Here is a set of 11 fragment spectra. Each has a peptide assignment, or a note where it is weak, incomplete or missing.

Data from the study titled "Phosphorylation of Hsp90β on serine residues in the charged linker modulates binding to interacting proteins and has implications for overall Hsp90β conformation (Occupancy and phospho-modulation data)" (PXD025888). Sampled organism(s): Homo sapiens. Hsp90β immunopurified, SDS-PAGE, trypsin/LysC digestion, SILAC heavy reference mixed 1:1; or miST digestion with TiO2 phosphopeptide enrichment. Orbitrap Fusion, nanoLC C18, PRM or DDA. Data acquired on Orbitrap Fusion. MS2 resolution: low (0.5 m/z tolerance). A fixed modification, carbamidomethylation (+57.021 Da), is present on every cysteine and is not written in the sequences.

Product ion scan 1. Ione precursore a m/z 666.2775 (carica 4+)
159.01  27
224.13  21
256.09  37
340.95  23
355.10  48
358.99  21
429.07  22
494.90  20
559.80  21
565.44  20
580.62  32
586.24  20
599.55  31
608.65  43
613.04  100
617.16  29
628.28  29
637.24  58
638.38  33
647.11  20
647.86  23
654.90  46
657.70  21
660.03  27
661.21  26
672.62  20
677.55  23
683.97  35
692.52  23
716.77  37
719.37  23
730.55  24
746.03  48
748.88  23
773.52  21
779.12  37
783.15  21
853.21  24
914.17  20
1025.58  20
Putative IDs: unidentified

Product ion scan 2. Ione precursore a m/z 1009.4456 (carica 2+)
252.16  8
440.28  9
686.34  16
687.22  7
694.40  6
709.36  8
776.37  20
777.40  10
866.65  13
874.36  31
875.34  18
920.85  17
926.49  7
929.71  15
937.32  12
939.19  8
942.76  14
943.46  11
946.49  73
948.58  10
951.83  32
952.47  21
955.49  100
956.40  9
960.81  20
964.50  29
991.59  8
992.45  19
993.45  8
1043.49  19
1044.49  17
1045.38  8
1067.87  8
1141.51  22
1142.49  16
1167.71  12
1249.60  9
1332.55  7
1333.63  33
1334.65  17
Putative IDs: none found

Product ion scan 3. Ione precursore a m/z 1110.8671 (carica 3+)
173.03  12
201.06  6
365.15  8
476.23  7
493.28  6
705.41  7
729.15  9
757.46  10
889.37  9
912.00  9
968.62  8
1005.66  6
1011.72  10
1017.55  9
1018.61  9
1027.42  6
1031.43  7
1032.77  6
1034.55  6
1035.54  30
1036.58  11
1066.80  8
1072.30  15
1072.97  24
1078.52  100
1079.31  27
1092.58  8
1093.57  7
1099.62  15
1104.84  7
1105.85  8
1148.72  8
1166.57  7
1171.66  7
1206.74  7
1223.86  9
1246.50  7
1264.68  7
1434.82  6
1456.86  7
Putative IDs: no peptide assigned

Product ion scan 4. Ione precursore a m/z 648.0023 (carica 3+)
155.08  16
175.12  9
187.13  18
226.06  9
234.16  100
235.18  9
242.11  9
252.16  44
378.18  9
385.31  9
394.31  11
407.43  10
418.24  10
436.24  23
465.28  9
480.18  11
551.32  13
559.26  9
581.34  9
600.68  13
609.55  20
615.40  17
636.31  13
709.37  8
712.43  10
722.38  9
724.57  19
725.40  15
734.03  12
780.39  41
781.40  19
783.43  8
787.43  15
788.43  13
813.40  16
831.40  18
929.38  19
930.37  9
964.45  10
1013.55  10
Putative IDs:
  SGPK(+8.01)PFSAPK(+8.01)PQTS(+79.97)PSPK(+8.01) (85%)
  SGPK(+8.01)PFSAPK(+8.01)PQTSPS(+79.97)PK(+8.01) (10%)
  SGPK(+8.01)PFSAPK(+8.01)PQT(+79.97)SPSPK(+8.01) (5%)
The site of the modification is ambiguous.
Share of listed intensity explained: 57%; Organism: Homo sapiens; Residues the ladder does not order: S1-P3, P5-S7, P9-K10, P11-S14, P15-S16
Peak assignments for the first candidate: y2-18 at 234.16, y2 at 252.16, b8 at 780.39, y4 at 436.24, b8 13C at 781.40, y8 at 929.38, y8-98 at 831.40, precursor-98^3 at 615.40, y1 at 155.08, y14-98^2 at 734.03, b10 at 1013.55, y4-18 at 418.24, b4 at 378.18, y8 13C at 930.37, b3 at 242.11, y8^2 at 465.28, b7 at 709.37

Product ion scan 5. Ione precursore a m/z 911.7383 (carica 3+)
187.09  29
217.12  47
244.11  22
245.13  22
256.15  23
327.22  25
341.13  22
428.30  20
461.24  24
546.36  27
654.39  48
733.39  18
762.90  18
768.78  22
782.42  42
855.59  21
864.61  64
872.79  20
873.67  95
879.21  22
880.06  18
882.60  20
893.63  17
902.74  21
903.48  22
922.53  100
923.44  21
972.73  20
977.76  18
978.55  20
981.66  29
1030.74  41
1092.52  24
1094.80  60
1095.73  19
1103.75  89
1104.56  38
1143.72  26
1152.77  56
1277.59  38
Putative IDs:
  GEGDAPFSEPGTTSTQR(+10.01)PSS(+79.97)PETATK(+8.01) (55%)
  GEGDAPFSEPGTTS(+79.97)TQR(+10.01)PSSPETATK(+8.01) (15%)
  GEGDAPFSEPGTTSTQR(+10.01)PS(+79.97)SPETATK(+8.01) (10%)
The site of the modification is ambiguous.
Peak assignments for the first candidate: y17^2 at 922.53, y17-98^2 or y16^2 at 873.67, y21-98^2 or y20^2 at 1103.75, b17^2 at 864.61, y21^2 at 1152.77, y6 at 654.39, y19^2 at 1030.74, y19-98^2 at 981.66, b2 at 187.09, y21-18^2 at 1143.72, y3 at 327.22, y2 at 256.15, precursor-98^3 at 879.21, b4-18 at 341.13, y21^3 at 768.78, b3 at 244.11, y4 at 428.30, a8 at 733.39

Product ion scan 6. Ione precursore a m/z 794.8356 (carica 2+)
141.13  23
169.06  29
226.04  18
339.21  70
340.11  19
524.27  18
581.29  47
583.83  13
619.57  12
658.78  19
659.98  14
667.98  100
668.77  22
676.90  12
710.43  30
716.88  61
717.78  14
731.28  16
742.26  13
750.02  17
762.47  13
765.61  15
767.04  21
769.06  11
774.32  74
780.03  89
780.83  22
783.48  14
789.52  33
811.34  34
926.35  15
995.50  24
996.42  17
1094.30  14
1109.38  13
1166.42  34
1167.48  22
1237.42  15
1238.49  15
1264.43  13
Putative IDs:
  GVPAGNS(+79.97)DTEGGQPGR(+10.01) (99%)
Share of listed intensity explained: 52%; Organism: Homo sapiens; Residues the ladder does not order: G1-V2, P3-A4, G5-S7, G12-Q13, P14-R16
Peak assignments: y14-98^2 at 667.98, y3 at 339.21, y14^2 at 716.88, y6 at 581.29, y12-98 at 1166.42, y8 at 811.34, y7 at 710.43, y10-98 at 995.50, y12-98 13C at 1167.48, a3 at 226.04, y5 at 524.27, y10-98 13C at 996.42, y13-98 at 1237.42, y13-98 13C at 1238.49, y9 at 926.35, y12-98^2 at 583.83, y12 at 1264.43, y11-98 at 1109.38

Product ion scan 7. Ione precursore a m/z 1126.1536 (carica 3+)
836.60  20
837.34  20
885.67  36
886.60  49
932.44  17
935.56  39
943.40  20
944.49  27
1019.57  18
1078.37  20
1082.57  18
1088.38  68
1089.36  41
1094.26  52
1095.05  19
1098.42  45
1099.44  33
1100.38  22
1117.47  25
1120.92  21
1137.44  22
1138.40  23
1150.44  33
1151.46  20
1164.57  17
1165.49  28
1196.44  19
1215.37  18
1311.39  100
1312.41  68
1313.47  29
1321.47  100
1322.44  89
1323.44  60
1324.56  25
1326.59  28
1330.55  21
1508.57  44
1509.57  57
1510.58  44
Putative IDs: unknown

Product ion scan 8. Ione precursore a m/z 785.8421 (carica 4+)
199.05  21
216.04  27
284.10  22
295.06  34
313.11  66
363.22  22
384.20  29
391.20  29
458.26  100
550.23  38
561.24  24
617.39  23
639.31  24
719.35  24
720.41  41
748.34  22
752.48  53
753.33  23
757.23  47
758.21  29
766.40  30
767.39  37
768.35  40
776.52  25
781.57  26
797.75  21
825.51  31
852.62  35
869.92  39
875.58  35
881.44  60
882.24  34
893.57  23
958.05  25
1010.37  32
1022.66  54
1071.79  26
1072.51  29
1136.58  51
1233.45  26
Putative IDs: no confident match

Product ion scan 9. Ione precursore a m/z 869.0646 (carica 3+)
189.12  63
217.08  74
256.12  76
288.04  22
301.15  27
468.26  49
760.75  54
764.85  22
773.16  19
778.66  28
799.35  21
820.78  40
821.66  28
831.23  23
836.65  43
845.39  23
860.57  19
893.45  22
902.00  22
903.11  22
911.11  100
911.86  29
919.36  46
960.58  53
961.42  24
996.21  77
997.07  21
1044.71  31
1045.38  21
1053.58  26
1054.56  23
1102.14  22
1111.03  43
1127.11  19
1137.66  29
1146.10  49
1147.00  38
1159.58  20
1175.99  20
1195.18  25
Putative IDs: no confident match

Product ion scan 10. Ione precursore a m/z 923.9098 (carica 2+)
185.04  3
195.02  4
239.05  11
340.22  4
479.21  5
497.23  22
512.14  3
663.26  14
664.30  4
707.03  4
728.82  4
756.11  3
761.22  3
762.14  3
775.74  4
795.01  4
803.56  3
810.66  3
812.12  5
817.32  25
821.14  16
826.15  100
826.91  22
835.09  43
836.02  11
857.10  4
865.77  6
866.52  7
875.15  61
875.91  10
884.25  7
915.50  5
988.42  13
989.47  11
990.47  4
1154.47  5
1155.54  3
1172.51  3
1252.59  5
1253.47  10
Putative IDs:
  THTTALAGR(+10.01)S(+79.97)PS(+79.97)PASGR(+10.01) (90%)
Share of listed intensity explained: 33%; Organism: Homo sapiens; Residues the ladder does not order: T1-H2, T4-A5, L6-S10, P11-S12, P13-G16
Peak assignments: precursor-98^2 at 875.15, y5 at 497.23, y7-98 at 663.26, b10-98 at 988.42, b10-98 13C at 989.47, b2 at 239.05, b12-98 at 1252.59, y5-18 at 479.21, b3 at 340.22, y7 at 761.22, y15-98^2 at 756.11, y1 at 185.04, b5 at 512.14

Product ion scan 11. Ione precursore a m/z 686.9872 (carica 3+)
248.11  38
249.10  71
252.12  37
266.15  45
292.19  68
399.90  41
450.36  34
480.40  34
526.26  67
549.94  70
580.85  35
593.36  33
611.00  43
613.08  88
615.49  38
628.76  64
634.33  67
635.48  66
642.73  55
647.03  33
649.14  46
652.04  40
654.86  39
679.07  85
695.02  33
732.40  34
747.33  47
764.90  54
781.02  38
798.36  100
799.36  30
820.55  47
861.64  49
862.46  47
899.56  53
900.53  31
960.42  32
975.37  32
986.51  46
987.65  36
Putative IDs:
  VR(+10.01)PS(+79.97)SDLNNSTGQSPHHK(+8.01) (65%)
  VR(+10.01)PSS(+79.97)DLNNSTGQSPHHK(+8.01) (30%)
The site of the modification is ambiguous.
Organism: Homo sapiens
Peak assignments for the first candidate: y7 at 798.36, y2 at 292.19, b6-98 at 634.33, y4 at 526.26, y8 at 899.56, b7-98 at 747.33, y9 at 986.51, b2 at 266.15, b12-98^2 at 611.00, y9 13C at 987.65, b10^2 at 580.85, b8^2 at 480.40, y8 13C at 900.53, y7 13C at 799.36